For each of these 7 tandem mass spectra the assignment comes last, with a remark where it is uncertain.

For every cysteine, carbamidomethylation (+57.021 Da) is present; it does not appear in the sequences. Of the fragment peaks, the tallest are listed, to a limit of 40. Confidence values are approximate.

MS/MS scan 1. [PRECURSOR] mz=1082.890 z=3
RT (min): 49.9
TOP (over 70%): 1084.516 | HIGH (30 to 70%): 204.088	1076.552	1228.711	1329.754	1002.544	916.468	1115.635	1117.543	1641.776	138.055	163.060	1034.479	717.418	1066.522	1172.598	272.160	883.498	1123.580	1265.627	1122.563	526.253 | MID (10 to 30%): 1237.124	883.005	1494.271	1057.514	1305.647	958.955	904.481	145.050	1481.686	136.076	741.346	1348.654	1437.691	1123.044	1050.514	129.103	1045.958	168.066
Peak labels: 717.42 is y6; 1002.54 is y9 +VAD; 1115.64 is y10 +I; 1228.71 is y11 +L; 1329.75 is y12 +T; 883.50 is y16++; 1237.12 is y22++; 1305.65 is y23++ +H; 272.16 is b3 +TAV; 526.25 is b9++; 1481.69 is b13; 741.35 is b13++; 1066.52 is b19++; 1123.04 is b20++ +I; 1172.60 is b21++ +V; 1265.63 is b23++ +AD; 1437.69 is b26++ +TEN; 129.10 is y1-H2O; 1034.48 is b9-NH3; 1348.65 is b12-H2O; 1057.51 is b19-H2O++; 136.08 is imm Y
Call: TAVIDHHNYDISDLGQ[Deamidated]HTLIVADTENLLK, probability 55%; alternatively TAVIDHHNYDISDLGQHTLIVADTENLLK at M+1, probability 35%
Protein: Dolichyl-diphosphooligosaccharide--protein glycosyltransferase 48 kDa subunit (DDOST, P39656)
Location: 154-182

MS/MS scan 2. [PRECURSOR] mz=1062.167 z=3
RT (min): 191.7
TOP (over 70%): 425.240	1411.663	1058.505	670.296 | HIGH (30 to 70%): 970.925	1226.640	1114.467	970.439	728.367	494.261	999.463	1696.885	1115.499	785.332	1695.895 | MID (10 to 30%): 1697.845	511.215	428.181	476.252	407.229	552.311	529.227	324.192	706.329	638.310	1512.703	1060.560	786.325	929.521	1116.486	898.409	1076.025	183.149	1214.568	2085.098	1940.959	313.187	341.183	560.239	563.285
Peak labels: 670.30 is y5; 785.33 is y6 +D; 898.41 is y7 +I; 999.46 is y8 +T; 1411.66 is y12; 706.33 is y12++; 1512.70 is y13 +T; 970.44 is y18++; 324.19 is b3 +[Gln->pyro-Glu]-QVL; 425.24 is b4 +T; 407.23 is b4-H2O; 494.26 is b5-H2O; 728.37 is b7-H2O; 1115.50 is b11-NH3; 428.18 is internal PGSGE; 529.23 is internal PGSGET
Call: [Gln->pyro-Glu]-QVLTSSFASMPLPGSGETPTVDTIDSYMNR, probability 90%
Modifications: cyclisation to pyroglutamate on the N-terminus
Protein: High mobility group protein 20A (HMG20A, Q9NP66)
Location: 290-319

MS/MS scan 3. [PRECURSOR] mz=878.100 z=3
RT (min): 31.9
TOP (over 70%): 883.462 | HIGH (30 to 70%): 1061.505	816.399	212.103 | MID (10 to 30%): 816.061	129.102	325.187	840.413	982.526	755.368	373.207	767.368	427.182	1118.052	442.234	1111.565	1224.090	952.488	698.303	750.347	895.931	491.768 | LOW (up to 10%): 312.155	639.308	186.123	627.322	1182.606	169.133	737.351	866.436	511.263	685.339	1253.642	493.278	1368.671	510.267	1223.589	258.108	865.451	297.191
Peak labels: 373.21 is y3 +PEK; 883.46 is y7; 442.23 is y7++; 982.53 is y8 +V; 491.77 is y8++; 1111.57 is y9 +E; 1182.61 is y10 +A; 1253.64 is y11 +A; 627.32 is y11++; 1368.67 is y12 +D; 840.41 is y15++ +PVD; 1061.51 is y19++; 1118.05 is y20++ +I; 1223.59 is y22++ +PN; 816.06 is y22+++; 186.12 is b2 +GK; 952.49 is b9; 129.10 is y1-H2O; 865.45 is y7-H2O; 866.44 is y7-NH3; 895.93 is y16-NH3++; 493.28 is b5-NH3; 212.10 is internal PN; 258.11 is internal QE; 312.16 is internal PVD; 325.19 is internal PNI; 427.18 is internal PVDD; 510.27 is internal PNIGQ; 511.26 is internal PQRE; 639.31 is internal PNIGQE; 737.35 is internal PQREPE; 816.40 is y22+++ isotope; 1224.09 is y22++ isotope
Call: GKPNIGQEQPVDDAAEVPQREPEK at M+1, probability 85%; alternatively GKPN[Deamidated]IGQEQPVDDAAEVPQREPEK, probability 5%
Either deamidation, or the instrument picked a heavier isotope.
Modifications: none
Protein: Protein OS-9 (OS9, Q13438)
Location: 379-402

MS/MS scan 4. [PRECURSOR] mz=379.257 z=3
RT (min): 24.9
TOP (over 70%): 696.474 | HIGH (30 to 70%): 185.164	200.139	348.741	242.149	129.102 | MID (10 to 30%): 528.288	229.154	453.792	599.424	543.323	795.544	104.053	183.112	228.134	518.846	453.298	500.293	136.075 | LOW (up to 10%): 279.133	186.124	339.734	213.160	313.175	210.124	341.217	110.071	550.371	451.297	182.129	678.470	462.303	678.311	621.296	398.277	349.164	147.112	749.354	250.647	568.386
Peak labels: 147.11 is y1 +K; 599.42 is y5; 696.47 is y6 +P; 348.74 is y6++; 795.54 is y7 +V; 398.28 is y7++; 462.30 is y8++ +Q; 518.85 is y9++ +I; 213.16 is b2 +VI; 341.22 is b3 +Q; 129.10 is y1-H2O; 229.15 is y2-NH3; 453.79 is y8-NH3++; 185.16 is a2; 200.14 is internal QV-CO; 228.13 is internal QV; 242.15 is internal IQ; 550.37 is internal PPKKV
Call: VIQVPPKKVK, probability 99%
Modifications: none
Protein: Methanethiol oxidase (SELENBP1, Q13228)
Location: 290-299

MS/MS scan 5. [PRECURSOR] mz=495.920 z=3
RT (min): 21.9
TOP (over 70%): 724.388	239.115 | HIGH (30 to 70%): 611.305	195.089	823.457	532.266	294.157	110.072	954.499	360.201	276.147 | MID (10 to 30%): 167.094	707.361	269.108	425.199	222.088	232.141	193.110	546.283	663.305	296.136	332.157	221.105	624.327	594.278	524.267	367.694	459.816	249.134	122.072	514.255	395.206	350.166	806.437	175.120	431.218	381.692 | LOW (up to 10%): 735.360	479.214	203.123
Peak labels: 175.12 is y1 +R; 232.14 is y2 +G; 360.20 is y3 +Q; 249.13 is y4++ +H; 611.31 is y5 +N; 724.39 is y6 +L; 823.46 is y7 +V; 954.50 is y8 +M; 546.28 is y9++ +H; 624.33 is y11++ +GV; 239.12 is b2 +TH; 296.14 is b3 +G; 395.21 is b4 +V; 532.27 is b5 +H; 663.31 is b6 +M; 332.16 is b6++; 381.69 is b7++ +V; 594.28 is y5-NH3; 707.36 is y6-NH3; 806.44 is y7-NH3; 221.11 is b2-H2O; 514.26 is b5-H2O; 167.09 is internal HG-CO; 195.09 is internal HG; 269.11 is internal HM; 294.16 is internal HGV; 425.20 is internal GVHM; 431.22 is internal HGVH; 110.07 is imm H
Call: THGVHMVLNHQGR, probability 90%
Modifications: none
Protein: Epithelial splicing regulatory protein 1 (ESRP1, Q6NXG1)
Location: 474-486

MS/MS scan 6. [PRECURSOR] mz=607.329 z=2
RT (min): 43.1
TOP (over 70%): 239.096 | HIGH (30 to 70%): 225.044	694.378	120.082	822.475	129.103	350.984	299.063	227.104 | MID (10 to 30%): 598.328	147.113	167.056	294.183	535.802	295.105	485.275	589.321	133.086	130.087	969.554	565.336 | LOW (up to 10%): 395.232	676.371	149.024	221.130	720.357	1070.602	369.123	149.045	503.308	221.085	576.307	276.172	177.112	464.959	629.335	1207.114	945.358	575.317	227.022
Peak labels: 147.11 is y1 +K; 294.18 is y2 +F; 395.23 is y3 +T; 565.34 is y5 +GL; 694.38 is y6 +E; 822.48 is y7 +K; 969.55 is y8 +F; 485.28 is y8++; 1070.60 is y9 +T; 535.80 is y9++; 129.10 is y1-H2O; 130.09 is y1-NH3; 276.17 is y2-H2O; 676.37 is y6-H2O; 227.10 is b2-H2O; 598.33 is parent-H2O++; 120.08 is imm F
Call: [Acetyl]-TTFKEGLTFK, probability 99%
Modifications: acetylation on the N-terminus
Protein: Zinc finger protein 234 (ZNF234, Q14588)
Location: 2-11

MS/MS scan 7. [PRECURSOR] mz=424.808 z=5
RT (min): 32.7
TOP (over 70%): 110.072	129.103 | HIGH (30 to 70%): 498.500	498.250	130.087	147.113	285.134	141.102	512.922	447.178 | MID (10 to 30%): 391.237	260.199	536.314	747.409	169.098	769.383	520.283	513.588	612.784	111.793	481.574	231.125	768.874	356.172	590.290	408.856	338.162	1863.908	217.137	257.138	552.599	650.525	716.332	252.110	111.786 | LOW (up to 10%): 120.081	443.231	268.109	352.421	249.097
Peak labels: 147.11 is y1 +K; 260.20 is y2 +L; 391.24 is y3 +M; 520.28 is y4 +E; 747.41 is y6 +NL; 768.87 is y12++; 512.92 is y12+++; 129.10 is y1-H2O; 130.09 is y1-NH3; 356.17 is internal AFH; 110.07 is imm H; 120.08 is imm F
Call: MPAFHHEEEKHNLEMLK, probability 90%
Modifications: none

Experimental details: Organism(s): Homo sapiens. Peptides were produced with trypsin as the protease. Precursor fragmentation: HCD.